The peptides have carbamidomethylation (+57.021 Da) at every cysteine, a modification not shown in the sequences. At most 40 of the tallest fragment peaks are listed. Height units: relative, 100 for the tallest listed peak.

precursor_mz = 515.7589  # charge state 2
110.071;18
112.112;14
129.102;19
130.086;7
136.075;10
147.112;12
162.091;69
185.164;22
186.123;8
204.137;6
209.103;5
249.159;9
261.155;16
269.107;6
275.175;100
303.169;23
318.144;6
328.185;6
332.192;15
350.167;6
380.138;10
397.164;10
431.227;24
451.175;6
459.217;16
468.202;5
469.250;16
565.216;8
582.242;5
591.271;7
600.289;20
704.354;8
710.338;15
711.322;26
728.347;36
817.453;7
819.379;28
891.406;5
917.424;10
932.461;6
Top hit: none found
Measured neutral mass: 1029.503 Da

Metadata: Source organism: Flavobacterium johnsoniae UW101. Conditions of this sample: strain: UW101; extract: SDS-PAGE gel bands, trypsin digest. Protease for the digest: trypsin. The peptides were measured on Orbitrap Fusion Lumos.